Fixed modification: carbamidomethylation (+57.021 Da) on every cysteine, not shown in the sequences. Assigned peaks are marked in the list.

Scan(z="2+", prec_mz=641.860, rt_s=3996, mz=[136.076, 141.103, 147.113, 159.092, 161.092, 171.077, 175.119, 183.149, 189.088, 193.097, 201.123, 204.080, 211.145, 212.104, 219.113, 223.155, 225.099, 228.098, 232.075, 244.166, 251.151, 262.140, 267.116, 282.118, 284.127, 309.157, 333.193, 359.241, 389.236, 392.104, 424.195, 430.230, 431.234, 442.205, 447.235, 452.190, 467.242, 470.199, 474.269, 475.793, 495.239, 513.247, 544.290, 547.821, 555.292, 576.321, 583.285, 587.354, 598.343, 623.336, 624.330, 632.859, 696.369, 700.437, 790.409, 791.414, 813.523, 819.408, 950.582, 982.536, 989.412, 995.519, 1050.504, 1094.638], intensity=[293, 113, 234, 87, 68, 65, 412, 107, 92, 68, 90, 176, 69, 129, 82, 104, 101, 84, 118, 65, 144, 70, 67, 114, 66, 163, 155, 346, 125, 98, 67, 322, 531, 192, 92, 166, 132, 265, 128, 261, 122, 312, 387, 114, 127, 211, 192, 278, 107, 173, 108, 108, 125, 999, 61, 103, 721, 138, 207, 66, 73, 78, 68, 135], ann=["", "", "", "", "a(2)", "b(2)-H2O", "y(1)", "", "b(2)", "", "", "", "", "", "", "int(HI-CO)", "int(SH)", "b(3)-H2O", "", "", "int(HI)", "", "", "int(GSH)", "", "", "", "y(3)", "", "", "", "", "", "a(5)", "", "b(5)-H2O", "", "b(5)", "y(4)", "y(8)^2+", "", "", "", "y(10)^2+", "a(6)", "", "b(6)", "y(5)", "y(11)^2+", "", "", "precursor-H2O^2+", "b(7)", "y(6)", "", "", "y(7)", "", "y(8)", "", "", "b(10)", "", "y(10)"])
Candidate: STGSHILIDAIR
Confidence: firm, 99%
Lower-ranked matches: nothing close
Modified residues: none; Theoretical neutral mass: 1281.7041 Da; Share of listed intensity explained: 52%; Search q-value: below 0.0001; Protein's organism: Bombyx mori; Order not fixed by the main ion series: G3-S4

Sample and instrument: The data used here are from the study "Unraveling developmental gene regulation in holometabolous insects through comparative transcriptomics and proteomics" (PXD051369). Source species: Bombyx mori. The sample: material: whole animal; time: pupa, day 3 post-pupation; stage: pupa. Proteolysis was carried out with trypsin. Which instrument and fragmentation? Orbitrap Exploris 480 and HCD.